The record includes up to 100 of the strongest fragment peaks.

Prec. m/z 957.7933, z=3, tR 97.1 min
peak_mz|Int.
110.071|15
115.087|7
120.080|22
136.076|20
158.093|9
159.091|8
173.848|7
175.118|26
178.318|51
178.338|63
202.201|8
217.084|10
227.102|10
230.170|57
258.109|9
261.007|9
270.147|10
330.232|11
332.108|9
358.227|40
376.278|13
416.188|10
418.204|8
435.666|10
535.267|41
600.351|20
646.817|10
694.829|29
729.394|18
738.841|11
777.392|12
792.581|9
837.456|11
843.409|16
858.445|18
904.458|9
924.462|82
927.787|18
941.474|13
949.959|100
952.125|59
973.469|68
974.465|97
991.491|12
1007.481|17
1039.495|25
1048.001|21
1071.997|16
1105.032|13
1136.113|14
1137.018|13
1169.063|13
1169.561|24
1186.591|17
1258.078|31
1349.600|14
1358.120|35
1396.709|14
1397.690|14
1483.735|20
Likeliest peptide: (+229.16)-QLEEEDGSRDSPLFDFIESC(+57.02)LR [99%]
Modifications: a TMT 6/10/11-plex tag on the N-terminus and carbamidomethylation on C20; Formula: C120[13C]4H192N31[15N]O44S; Calculated monoisotopic mass: 2870.3595 Da; Precursor error: -0.5 ppm; Matched intensity: 64%; Backbone bonds with an ion: 13 of 21; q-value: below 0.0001; Taxon: Homo sapiens; Observed mass: 2870.358 Da; Residues whose order the peaks leave open: L2-E3, G7-D10, P12-L13, I17-E18, S19-L21
Peak annotations: y1 at 175.118 | y4 at 535.267 | y6 at 777.392 | y7 at 924.462 | y8 at 1039.495 | y11 at 1396.709 | y12 at 1483.735 | y16++ at 949.959 | y17++ at 1007.481 | y18++ at 1071.997 | b1 at 358.227 | b3 at 600.351 | b4 at 729.394 | b5 at 858.445 | b6 at 973.469 | b10++ at 694.829 | b13++ at 843.409 | b15++ at 974.465 | b16++ at 1048.001 | b18++ at 1169.063 | y1-NH3 at 158.093 | a1 at 330.232 | precursor-NH3+++ at 952.125 | internal ES at 217.084 | internal DGSR at 416.188 | imm(F) at 120.080 | tag ion at 230.170 | b18++ M+1 at 1169.561

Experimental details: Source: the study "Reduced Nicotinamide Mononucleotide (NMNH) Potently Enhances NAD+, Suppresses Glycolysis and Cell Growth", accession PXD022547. Sampled organism(s): Homo sapiens. Experimental condition: material: cultured cells. Digestion: trypsin. The instrument in this experiment was Orbitrap Fusion Lumos; ions were fragmented by HCD.